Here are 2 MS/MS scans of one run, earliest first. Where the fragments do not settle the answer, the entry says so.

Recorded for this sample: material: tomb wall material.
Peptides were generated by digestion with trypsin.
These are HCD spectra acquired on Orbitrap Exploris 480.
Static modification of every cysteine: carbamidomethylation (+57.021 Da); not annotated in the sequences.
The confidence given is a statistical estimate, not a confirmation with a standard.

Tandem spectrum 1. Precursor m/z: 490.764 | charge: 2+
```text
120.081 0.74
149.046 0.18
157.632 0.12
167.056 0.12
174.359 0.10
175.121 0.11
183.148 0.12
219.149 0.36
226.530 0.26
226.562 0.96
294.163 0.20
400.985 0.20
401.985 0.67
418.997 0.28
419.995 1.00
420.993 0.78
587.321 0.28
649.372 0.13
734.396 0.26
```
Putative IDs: not identified
Observed mass: 979.513 Da

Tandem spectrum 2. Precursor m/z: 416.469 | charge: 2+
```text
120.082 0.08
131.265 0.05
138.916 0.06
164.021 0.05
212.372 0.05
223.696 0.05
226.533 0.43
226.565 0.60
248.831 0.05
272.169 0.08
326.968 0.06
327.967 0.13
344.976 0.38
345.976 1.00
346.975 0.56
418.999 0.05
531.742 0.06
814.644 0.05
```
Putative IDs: no reliable match
Observed mass: 830.923 Da